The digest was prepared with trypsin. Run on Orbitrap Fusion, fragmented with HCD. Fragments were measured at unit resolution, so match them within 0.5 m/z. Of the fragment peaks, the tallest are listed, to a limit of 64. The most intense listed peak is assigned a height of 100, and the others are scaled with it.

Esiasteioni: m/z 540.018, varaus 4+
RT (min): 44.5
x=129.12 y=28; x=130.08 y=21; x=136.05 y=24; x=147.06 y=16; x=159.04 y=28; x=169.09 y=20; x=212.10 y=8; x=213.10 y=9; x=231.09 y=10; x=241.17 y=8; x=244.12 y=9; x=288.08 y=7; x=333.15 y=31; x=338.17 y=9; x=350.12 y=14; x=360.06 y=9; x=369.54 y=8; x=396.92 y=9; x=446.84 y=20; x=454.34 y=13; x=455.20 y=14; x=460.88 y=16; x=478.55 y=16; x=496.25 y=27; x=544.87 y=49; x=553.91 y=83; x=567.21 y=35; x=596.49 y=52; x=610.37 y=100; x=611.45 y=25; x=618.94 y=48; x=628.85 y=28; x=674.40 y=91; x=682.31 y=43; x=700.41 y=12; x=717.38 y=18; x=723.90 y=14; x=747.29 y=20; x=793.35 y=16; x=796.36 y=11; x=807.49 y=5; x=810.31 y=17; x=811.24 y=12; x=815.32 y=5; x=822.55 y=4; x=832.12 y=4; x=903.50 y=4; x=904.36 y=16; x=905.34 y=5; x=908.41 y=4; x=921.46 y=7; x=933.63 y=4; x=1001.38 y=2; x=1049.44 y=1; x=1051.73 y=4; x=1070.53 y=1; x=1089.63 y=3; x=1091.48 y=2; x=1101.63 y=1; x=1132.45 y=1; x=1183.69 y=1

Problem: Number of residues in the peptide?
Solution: The peptide is 16 residues long.

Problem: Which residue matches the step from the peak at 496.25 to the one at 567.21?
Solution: The gap is 70.96, which matches alanine (A), residue mass 71.04.

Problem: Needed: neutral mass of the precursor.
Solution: 2156.043 Da, which is the difference m/z − 1.00728 multiplied by 4.

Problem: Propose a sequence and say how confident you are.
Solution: YWRDRDITLQQDAYWK
Match confidence: confident, 99%

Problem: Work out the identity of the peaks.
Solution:
129.12,y1-H2O
136.05,immonium Y
147.06,y1
159.04,immonium W
333.15,y2
350.12,b2
369.54,b8+++
446.84,b6++
496.25,y3
544.87,b8-H2O++
553.91,b8++
567.21,y4
610.37,b9++
674.40,b10++
682.31,y5
793.35,y6-NH3
796.36,b12++
810.31,y6
822.55,b13-H2O++
921.46,y7-NH3

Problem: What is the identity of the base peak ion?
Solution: The signal at m/z 610.37 is annotated b9++: the first 9 residues (YWRDRDITL), charge 2+.

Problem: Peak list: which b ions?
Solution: b2, b6, b8, b9, b10 and b12.